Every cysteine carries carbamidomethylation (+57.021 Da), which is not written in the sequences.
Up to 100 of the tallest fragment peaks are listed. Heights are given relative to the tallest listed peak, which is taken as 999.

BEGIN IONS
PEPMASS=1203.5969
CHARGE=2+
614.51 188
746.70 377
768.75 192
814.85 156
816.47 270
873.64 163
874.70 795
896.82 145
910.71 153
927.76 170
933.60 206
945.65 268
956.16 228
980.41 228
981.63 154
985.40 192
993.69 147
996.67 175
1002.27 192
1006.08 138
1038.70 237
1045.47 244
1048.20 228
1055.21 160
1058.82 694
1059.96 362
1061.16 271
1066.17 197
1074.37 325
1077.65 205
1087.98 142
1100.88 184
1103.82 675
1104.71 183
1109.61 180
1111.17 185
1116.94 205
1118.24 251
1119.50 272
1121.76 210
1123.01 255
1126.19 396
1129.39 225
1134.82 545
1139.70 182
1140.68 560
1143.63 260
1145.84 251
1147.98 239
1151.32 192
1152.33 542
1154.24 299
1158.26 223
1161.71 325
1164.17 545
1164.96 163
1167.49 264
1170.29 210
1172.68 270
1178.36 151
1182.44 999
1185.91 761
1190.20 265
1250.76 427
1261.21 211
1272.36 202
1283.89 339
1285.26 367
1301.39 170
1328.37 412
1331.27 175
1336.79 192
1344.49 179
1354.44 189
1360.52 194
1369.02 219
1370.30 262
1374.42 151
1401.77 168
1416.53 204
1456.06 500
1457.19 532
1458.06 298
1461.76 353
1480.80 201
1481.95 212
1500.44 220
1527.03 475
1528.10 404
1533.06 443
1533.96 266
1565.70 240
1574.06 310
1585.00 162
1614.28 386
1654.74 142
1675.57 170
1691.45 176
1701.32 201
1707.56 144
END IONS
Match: AYVEGDASSASYFLAGAAITGGTVK
Confidence: 90%
Mods: none; Chemical formula: C107H164N26O37; Calculated monoisotopic mass: 2405.1751 Da; Share of listed intensity explained: 24%; Cleavages seen: 8 of 24; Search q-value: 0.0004; Precursor neutral mass: 2405.179 Da; Order not fixed by the main ion series: A1-S8, Y12-F13, G16-A17, A18-K25
Peaks accounted for: 746.70 = y(8); 874.70 = y(10); 927.76 = y(11)-H2O; 933.60 = b(10)-H2O; 945.65 = y(11); 1038.70 = b(11); 1058.82 = y(12); 1059.96 = y(12) M+1; 1369.02 = y(14); 1456.06 = y(15); 1457.19 = y(15) M+1; 1461.76 = b(14); 1527.03 = y(16); 1528.10 = y(16) M+1; 1533.06 = b(15); 1533.96 = b(15) M+1; 1614.28 = y(17)

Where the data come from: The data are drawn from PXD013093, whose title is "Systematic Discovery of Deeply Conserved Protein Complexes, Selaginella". Origin (species): Selaginella moellendorffii. Sample conditions: run type: fraction series; material: green tissue; extract: native protein extract, size exclusion chromatography; fraction: SEC fraction 33. The peptides come from proteins digested with trypsin. MS instrument: Orbitrap Fusion Lumos. Fragment masses are of low resolution, good to about 0.5 m/z.